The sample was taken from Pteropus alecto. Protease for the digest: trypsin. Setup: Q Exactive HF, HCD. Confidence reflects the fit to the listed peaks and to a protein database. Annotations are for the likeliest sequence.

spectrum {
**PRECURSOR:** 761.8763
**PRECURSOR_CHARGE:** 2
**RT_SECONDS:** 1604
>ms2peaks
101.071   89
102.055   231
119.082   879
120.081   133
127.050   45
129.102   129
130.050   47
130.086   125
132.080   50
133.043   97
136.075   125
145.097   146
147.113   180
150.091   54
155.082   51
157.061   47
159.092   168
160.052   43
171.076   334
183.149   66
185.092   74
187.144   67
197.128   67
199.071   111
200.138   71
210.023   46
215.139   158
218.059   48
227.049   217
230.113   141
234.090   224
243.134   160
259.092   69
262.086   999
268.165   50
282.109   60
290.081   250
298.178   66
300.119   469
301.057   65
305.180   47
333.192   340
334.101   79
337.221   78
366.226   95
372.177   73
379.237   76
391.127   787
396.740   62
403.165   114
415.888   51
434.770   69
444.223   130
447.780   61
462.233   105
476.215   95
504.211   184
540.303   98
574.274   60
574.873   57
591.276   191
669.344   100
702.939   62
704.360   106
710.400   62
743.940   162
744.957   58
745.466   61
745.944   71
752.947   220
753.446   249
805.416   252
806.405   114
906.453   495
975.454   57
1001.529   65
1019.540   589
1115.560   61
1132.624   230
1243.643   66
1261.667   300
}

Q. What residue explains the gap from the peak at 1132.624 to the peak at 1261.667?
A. The match is glutamate (E): gap 129.043, residue mass 129.043.

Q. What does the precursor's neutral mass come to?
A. Multiplying (m/z − 1.00728) by 2 gives a neutral mass of 1521.738 Da.

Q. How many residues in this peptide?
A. Peptide length = 12 residues.

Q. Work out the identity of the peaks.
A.
m/z 147.113: y1+ +K
m/z 333.192: y2+ +W
m/z 462.233: y3+ +E
m/z 591.276: y4+ +E
m/z 704.360: y5+ +L
m/z 906.453: y7+ +TT
m/z 1019.540: y8+ +L
m/z 1132.624: y9+ +I
m/z 1261.667: y10+ +E
m/z 262.086: b2+ +TC[Carbamidomethyl]
m/z 391.127: b3+ +E
m/z 504.211: b4+ +I
m/z 129.102: y1-H2O+
m/z 130.086: y1-NH3+
m/z 444.223: y3-H2O+
m/z 1001.529: y8-H2O+
m/z 234.090: a2+
m/z 476.215: a4+
m/z 187.144: internal-LT-CO
m/z 197.128: internal-LT-H2O
m/z 215.139: internal-LT
m/z 243.134: internal-EI
m/z 259.092: internal-EE
m/z 290.081: internal-C[Carbamidomethyl]E
m/z 372.177: internal-LEE
m/z 403.165: internal-C[Carbamidomethyl]EI
m/z 102.055: Imm-E
m/z 133.043: Imm-C(cam)
m/z 159.092: Imm-W

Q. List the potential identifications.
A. TC[Carbamidomethyl]EILTTLEEWK (99%)

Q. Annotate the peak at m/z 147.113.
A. Assignment for m/z 147.113: y1+, i.e. the last residue (K), charge 1+.